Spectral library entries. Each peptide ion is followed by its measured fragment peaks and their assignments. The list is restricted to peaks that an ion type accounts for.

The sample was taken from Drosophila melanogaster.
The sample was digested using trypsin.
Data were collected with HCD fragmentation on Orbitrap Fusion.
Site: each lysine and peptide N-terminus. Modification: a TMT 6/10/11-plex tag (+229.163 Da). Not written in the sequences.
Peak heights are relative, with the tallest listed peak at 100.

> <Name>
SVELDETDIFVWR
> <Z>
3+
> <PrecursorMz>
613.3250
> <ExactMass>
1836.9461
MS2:
ion at 120.081, 9 (imm. F)
ion at 175.119, 25 (y(1))
ion at 217.082, 10 (internal-TD)
ion at 229.118, 11 (internal-VE)
ion at 230.170, 25 (whole tag)
ion at 245.077, 15 (internal-DE)
ion at 317.202, 12 (b(1))
ion at 344.172, 19 (y(2)-17)
ion at 361.198, 24 (y(2))
ion at 416.271, 27 (b(2))
ion at 460.267, 31 (y(3))
ion at 517.318, 11 (a(3))
ion at 545.313, 100 (b(3))
ion at 607.335, 80 (y(4))
ion at 658.397, 41 (b(4))
ion at 720.420, 40 (y(5))
ion at 773.424, 85 (b(5))
ion at 835.447, 35 (y(6))
ion at 902.467, 24 (b(6))
ion at 936.494, 17 (y(7))
ion at 1118.541, 31 (b(8))
Confidence: secure, 99%

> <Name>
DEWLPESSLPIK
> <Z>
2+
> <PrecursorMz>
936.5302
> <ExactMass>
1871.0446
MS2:
ion at 227.103, 6 (internal-PE)
ion at 230.170, 71 (whole tag)
ion at 314.134, 4 (internal-PES)
ion at 345.197, 26 (b(1))
ion at 376.275, 59 (y(1))
ion at 446.245, 17 (a(2))
ion at 474.239, 63 (b(2))
ion at 489.359, 9 (y(2))
ion at 514.250, 4 (internal-PESSL)
ion at 586.412, 100 (y(3))
ion at 632.324, 30 (a(3))
ion at 660.319, 83 (b(3))
ion at 699.496, 11 (y(4))
ion at 745.408, 23 (a(4))
ion at 773.403, 70 (b(4))
ion at 786.529, 6 (y(5))
ion at 873.561, 13 (y(6))
ion at 999.498, 7 (b(6))
ion at 1086.530, 4 (b(7))
ion at 1099.656, 48 (y(8))
ion at 1155.551, 7 (b(8)-18)
ion at 1173.562, 9 (b(8))
ion at 1212.740, 5 (y(9))
ion at 1268.634, 4 (b(9)-18)
ion at 1286.647, 8 (b(9))
Confidence: secure, 99%

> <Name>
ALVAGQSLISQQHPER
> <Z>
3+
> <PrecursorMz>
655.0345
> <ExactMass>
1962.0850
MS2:
ion at 175.119, 24 (y(1))
ion at 186.087, 10 (internal-GQ)
ion at 198.087, 6 (internal-QS-18)
ion at 216.097, 7 (internal-QS)
ion at 230.170, 27 (whole tag)
ion at 257.124, 7 (internal-QQ)
ion at 301.207, 13 (b(1))
ion at 384.187, 11 (y(3)-17)
ion at 401.213, 55 (y(3))
ion at 414.290, 37 (b(2))
ion at 441.214, 7 (y(7)^2+)
ion at 481.214, 9 (internal-SQQH)
ion at 485.364, 7 (a(3))
ion at 513.359, 82 (b(3))
ion at 538.272, 26 (y(4))
ion at 584.396, 74 (b(4))
ion at 641.417, 42 (b(5))
ion at 666.331, 19 (y(5))
ion at 741.481, 8 (a(6))
ion at 769.476, 35 (b(6))
ion at 777.361, 7 (y(6)-17)
ion at 794.388, 17 (y(6))
ion at 828.513, 7 (a(7))
ion at 838.497, 40 (b(7)-18)
ion at 856.508, 55 (b(7))
ion at 864.393, 11 (y(7)-17)
ion at 881.421, 100 (y(7))
ion at 951.581, 12 (b(8)-18)
ion at 969.591, 16 (b(8))
ion at 994.504, 54 (y(8))
ion at 1107.589, 11 (y(9))
ion at 1194.620, 14 (y(10))
Confidence: secure, 99%